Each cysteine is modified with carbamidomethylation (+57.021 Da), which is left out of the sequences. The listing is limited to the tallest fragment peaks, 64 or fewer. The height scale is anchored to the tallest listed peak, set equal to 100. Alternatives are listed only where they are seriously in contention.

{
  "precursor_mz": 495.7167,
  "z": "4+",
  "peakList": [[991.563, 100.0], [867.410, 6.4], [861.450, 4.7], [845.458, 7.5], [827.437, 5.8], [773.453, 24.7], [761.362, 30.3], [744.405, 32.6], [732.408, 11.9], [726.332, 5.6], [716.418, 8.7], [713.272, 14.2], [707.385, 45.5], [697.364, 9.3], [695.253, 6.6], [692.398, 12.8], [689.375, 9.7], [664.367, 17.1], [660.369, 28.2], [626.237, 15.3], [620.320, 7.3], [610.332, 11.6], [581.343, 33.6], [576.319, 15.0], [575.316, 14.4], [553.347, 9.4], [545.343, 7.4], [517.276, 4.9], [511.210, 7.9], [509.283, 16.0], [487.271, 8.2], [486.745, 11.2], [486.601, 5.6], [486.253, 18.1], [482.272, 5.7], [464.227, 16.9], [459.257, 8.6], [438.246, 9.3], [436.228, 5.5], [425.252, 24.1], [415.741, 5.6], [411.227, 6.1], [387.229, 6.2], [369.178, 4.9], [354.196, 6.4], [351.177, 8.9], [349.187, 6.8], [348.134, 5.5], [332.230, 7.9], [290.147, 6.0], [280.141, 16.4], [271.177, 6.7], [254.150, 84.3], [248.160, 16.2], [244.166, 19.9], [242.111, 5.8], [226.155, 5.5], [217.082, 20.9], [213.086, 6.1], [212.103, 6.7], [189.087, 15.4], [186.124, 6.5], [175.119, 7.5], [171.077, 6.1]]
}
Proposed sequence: AAHACDSQGTNCPTAGHPK
Conf.: confident, 99%
Modifications: only the fixed ones
Molecular formula: C78H122N28O29S2
Calculated mass: 1978.8374 Da
Error: +0.2 ppm
Explained intensity: 24%
Bonds covered: 11 of 18
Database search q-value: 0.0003
From protein: Ubiquitin carboxyl-terminal hydrolase 36 (Usp36, B1AQJ2)
Position in protein: 630-648
Organism: Mus musculus
Neutral mass: 1978.838 Da
Stretches of unproven order: A1-H3, Q8-N11, G16-H17, P18-K19
Peak assignments: 244.166 [y2]; 438.246 [y4]; 509.283 [y5]; 610.332 [y6]; 707.385 [y7]; 354.196 [y7^2]; 867.410 [y8]; 280.141 [b3]; 351.177 [b4]; 511.210 [b5]; 626.237 [b6]; 713.272 [b7]; 226.155 [y2-18]; 689.375 [y7-18]; 695.253 [b7-18]; 348.134 [b7-18^2]; 464.227 [int. PTAGH]

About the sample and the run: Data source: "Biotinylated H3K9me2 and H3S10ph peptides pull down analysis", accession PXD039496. Organism of origin: Mus musculus. Experimental condition: strain: EGFP-SSC cell line; material: spermatogonial stem cell lysate; treatment: H3K9me2 peptide bait; time: 48 h differentiation co-culture; extract: biotin-streptavidin peptide pull-down, on-bead digest. The protease here was trypsin. Measured on Orbitrap Fusion Lumos. These are deconvoluted peaks, so an ion of higher charge, the precursor included, can appear at its 1+ m/z.